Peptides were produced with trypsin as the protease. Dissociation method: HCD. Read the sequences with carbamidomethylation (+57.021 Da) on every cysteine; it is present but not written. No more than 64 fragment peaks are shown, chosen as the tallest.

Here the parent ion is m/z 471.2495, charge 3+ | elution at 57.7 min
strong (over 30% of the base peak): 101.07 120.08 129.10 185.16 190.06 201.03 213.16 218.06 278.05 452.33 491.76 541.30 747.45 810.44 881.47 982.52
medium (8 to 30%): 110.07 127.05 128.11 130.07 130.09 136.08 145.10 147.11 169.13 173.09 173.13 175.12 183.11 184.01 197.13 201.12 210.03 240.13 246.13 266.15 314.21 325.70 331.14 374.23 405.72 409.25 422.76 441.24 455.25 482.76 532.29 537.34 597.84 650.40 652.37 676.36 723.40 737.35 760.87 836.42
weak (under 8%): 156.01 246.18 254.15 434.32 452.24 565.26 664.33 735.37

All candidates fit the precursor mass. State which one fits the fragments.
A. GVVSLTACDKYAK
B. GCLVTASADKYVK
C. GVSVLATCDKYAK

Answer: B

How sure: confident, 99%
Peak labels: y1-H2O at 129.10, y1-NH3 at 130.09, Y immonium at 136.08, internal TA-CO at 145.10, y1 at 147.11, internal TA at 173.09, internal VT-CO at 173.13, internal VT-H2O at 183.11, internal LV-CO at 185.16, a2 at 190.06, internal VT at 201.12, internal LV at 213.16, b2 at 218.06, y2 at 246.18, internal LVT at 314.21, b3 at 331.14, y7²⁺ at 405.72, y3 at 409.25, y8²⁺ at 441.24, y12³⁺ at 452.24, y9-H2O²⁺ at 482.76, y9²⁺ at 491.76, y10-H2O²⁺ at 532.29, y4 at 537.34, y10²⁺ at 541.30, y11²⁺ at 597.84, y5 at 652.37, y6 at 723.40, y7 at 810.44, y8 at 881.47, y9 at 982.52